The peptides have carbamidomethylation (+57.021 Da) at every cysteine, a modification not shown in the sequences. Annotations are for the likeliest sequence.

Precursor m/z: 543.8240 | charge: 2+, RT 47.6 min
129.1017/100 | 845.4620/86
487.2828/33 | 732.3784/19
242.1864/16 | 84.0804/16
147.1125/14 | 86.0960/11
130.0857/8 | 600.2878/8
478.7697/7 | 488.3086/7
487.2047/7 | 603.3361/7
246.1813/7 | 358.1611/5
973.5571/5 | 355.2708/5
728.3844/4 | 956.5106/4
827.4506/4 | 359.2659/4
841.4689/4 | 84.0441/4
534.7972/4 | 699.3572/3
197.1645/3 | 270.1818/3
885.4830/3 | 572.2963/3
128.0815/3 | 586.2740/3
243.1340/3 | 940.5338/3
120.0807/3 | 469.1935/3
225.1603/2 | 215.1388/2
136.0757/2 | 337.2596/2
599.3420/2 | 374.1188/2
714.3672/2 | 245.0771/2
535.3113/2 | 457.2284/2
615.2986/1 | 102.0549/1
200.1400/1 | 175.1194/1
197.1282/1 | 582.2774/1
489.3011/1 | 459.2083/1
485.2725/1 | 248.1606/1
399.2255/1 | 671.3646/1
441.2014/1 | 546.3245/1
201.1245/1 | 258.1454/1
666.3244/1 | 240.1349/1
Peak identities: y1 (147.1125); y2 (246.1813); y3 (359.2659); y4 (488.3086); y5 (603.3361); y6 (732.3784); y7 (845.4620); y8 (973.5571); y8^2 (487.2828); b2 (242.1864); b3 (355.2708); b5 (599.3420); b6 (728.3844); b7 (841.4689); b8 (940.5338); y1-H2O (129.1017); y1-NH3 (130.0857); y6-H2O (714.3672); y7-H2O (827.4506); y8-NH3^2 (478.7697); b2-NH3 (225.1603); b3-H2O (337.2596); precursor-NH3^2 (535.3113); internal LE-CO (215.1388); internal LE (243.1340); internal ED (245.0771); internal LED (358.1611); internal EDE (374.1188); internal DELV (457.2284); internal LEDE (487.2047); immonium E-H2O (84.0441); immonium K-NH3 (84.0804); immonium L/I (86.0960); immonium E (102.0549)
Top candidate: LKLEDELVK
Reliability: 0.99
Elemental formula: C49H87N11O16 | Matched intensity: 86% | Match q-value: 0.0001 | Taxon: Pisum sativum

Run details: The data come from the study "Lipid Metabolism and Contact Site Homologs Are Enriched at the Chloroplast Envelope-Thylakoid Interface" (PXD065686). The material is from Lathyrus oleraceus. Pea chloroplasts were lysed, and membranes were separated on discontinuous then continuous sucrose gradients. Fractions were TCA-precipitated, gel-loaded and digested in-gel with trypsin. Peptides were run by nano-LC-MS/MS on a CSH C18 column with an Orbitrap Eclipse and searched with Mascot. Conditions of this sample: material: chloroplast membrane fraction; extract: sucrose gradient membrane fraction, in-gel tryptic digest. Protease for the digest: trypsin. The experiment used Orbitrap Eclipse as its mass spectrometer.